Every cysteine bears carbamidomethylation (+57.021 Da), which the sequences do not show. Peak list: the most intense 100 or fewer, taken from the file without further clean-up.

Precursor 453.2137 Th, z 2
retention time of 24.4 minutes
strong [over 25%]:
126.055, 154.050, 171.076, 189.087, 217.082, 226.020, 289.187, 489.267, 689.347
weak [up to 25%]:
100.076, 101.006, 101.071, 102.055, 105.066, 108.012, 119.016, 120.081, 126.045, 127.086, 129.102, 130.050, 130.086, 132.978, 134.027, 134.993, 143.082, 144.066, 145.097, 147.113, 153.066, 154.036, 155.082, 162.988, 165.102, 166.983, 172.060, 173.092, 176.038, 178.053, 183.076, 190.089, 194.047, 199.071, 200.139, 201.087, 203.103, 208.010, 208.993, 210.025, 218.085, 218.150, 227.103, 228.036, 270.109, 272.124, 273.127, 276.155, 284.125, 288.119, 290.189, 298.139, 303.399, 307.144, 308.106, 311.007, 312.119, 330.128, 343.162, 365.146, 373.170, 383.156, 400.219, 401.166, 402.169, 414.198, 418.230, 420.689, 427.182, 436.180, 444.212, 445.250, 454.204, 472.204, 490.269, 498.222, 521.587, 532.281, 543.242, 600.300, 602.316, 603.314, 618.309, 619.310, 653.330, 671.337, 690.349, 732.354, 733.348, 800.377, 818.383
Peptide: SEAEAEAAK - 0.99
Elemental formula: C36H60N10O17
Calculated mass: 904.4138 Da
Explained intensity: 61%
Bonds covered: 8 of 8
Precursor neutral mass: 904.413 Da
Assigned peaks:
189.087 a2
689.347 y7
217.082 b2
489.267 y5
289.187 y3
618.309 y6
201.087 EA internal
272.124 AEA internal
690.349 y7 M+1
147.113 y1
218.150 y2
129.102 y1-H2O
102.055 Imm-E
418.230 y4
173.092 EA-CO internal
401.166 EAEA internal
600.300 y6-H2O
343.162 AEAA internal
130.086 y1-NH3
183.076 EA-H2O internal
312.119 EAE-H2O internal
288.119 b3
330.128 EAE internal
800.377 y8-H2O
619.310 y6 M+1
818.383 y8
444.212 precursor-H2O(2+)
490.269 y5 M+1
400.219 y4-H2O
190.089 a2 M+1
199.071 b2-H2O
270.109 b3-H2O
200.139 y2-H2O
218.085 b2 M+1
143.082 AA internal
290.189 y3 M+1
273.127 AEA internal M+1
402.169 EAEA internal M+1
671.337 y7-H2O

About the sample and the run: The peptides result from digestion with trypsin. Instrument used: Q Exactive. Fragmentation used: HCD.